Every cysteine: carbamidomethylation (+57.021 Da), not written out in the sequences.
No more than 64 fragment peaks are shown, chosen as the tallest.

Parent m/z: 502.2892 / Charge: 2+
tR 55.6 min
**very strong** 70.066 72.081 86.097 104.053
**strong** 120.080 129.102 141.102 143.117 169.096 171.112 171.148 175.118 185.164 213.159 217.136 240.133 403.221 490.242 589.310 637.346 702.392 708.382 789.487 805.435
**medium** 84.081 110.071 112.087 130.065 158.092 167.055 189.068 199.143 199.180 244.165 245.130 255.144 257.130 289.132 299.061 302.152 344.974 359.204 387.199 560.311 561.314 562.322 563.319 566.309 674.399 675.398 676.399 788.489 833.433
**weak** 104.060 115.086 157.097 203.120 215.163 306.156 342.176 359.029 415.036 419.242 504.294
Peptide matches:
#1 VVPAAFIMR: confident, 99%
Modified residues: none
Calculated mass: 1002.5685 Da
Mass error: -4.6 ppm
Explained intensity: 63%
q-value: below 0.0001
Source protein: Pentapeptide repeat-containing protein (NITMOv2_1338, A0A0K2G9W8)
Protein's organism: Nitrospira moscoviensis
Peaks accounted for: y1 (175.12); y2 (306.16); y3 (419.24); y4 (566.31); y5 (637.35); y6 (708.38); y7 (805.44); y7++ (403.22); b2 (199.14); y1-NH3 (158.09); y2-NH3 (289.13); a2 (171.15); int. PA-CO (141.10); int. PA (169.10); int. IM-CO (217.14); int. PAA (240.13); int. IM (245.13); int. PAAF (387.20); Imm-P (70.07); Imm-V (72.08); Imm-L/I (86.10); Imm-M (104.05); Imm-R-NH3 (112.09); Imm-F (120.08)

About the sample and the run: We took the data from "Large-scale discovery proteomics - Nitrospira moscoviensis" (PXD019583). The analysed material came from Nitrospira moscoviensis. The sample: run type: fraction series; strain: M-1; genome: NZ_CP011801.1; material: cells; medium: NOB mineral salts medium with nitrite; setting: membrane bioreactor, steady state; extract: soluble protein fraction, high pH reversed-phase fractionated; fraction: high pH fraction 8. Digestion was done with trypsin. Instrument used: Q Exactive.